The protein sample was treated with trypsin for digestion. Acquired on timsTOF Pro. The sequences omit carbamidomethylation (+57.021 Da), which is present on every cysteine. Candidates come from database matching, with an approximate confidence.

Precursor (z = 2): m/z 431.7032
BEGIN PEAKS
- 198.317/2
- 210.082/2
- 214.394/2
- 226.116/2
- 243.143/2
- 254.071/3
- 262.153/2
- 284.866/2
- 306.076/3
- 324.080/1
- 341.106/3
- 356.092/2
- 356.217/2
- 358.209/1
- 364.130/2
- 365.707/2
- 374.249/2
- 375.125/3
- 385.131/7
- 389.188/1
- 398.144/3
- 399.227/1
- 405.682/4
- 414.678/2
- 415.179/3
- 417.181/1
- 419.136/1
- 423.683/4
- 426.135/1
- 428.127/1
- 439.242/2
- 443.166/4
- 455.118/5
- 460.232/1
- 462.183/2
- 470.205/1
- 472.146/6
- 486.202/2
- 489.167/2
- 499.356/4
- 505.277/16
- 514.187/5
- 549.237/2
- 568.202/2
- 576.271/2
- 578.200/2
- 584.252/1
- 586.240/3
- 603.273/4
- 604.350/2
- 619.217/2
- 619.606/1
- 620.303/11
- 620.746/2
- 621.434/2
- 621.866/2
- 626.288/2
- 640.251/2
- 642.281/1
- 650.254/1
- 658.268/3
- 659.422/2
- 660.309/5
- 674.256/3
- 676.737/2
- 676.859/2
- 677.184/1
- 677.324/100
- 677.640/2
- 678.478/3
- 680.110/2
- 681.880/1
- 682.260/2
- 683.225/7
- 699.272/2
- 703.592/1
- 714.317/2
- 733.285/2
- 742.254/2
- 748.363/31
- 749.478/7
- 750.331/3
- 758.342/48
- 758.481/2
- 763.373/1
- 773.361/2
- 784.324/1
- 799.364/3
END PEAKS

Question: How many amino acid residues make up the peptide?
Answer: The peptide is 8 residues long.

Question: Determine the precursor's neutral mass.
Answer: 861.392 Da [(m/z − 1.00728) × 2].

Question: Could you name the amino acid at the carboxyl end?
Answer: That is lysine (K).

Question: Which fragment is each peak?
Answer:
505.277  y4
620.303  y5 +D
677.324  y6 +G
748.363  y7 +A
243.143  y2-H2O
603.273  y5-NH3
341.106  b4-NH3
472.146  b5-NH3
699.272  b7-NH3

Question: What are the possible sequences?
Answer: {"NAGDMINK": "confident, 99%"}